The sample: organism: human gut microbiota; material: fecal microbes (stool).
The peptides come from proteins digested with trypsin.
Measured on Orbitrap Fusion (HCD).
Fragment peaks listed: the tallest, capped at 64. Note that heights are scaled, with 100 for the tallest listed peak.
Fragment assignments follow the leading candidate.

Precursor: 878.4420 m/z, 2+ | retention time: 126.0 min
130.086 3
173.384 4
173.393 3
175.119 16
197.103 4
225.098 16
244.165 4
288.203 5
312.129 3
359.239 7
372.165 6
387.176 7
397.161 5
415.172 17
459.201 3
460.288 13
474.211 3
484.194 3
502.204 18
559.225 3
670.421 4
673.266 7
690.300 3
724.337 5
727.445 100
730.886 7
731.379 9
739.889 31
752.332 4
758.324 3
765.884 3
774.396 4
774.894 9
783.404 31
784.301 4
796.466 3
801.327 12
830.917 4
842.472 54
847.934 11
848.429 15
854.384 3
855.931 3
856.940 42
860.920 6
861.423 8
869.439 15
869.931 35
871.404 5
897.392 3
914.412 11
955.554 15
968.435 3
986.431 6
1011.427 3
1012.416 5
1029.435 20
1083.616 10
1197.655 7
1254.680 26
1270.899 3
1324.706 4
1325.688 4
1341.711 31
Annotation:
| m/z | ion |
|---|---|
| 175.119 | y1 |
| 197.103 | int SH-CO |
| 225.098 | int SH |
| 288.203 | y2 |
| 312.129 | int SHS |
| 359.239 | y3 |
| 387.176 | a3 |
| 397.161 | b3-H2O |
| 415.172 | b3 |
| 460.288 | y4 |
| 474.211 | a4 |
| 484.194 | b4-H2O |
| 502.204 | b4 |
| 559.225 | b5 |
| 670.421 | y6 |
| 673.266 | b6 |
| 727.445 | y7 |
| 730.886 | y14-H2O++ |
| 731.379 | y14-NH3++ |
| 739.889 | y14++ |
| 774.396 | y15-H2O++ |
| 774.894 | y15-NH3++ |
| 783.404 | y15++ |
| 784.301 | b7-NH3 |
| 801.327 | b7 |
| 842.472 | y8 |
| 869.439 | prec-H2O++ |
| 869.931 | prec-NH3++ |
| 897.392 | b8-NH3 |
| 914.412 | b8 |
| 955.554 | y9 |
| 1011.427 | b9-H2O |
| 1012.416 | b9-NH3 |
| 1029.435 | b9 |
| 1083.616 | y10 |
| 1197.655 | y11 |
| 1254.680 | y12 |
| 1341.711 | y13 |
Best hit: (carb)-FSHSGNQLDGPITALR (confidence 85%)
Elemental formula: C75H118N24O25
Theoretical neutral mass: 1754.8700 Da
Precursor error: -0.3 ppm
Matched intensity: 78%
Backbone bonds with an ion: 14 of 15
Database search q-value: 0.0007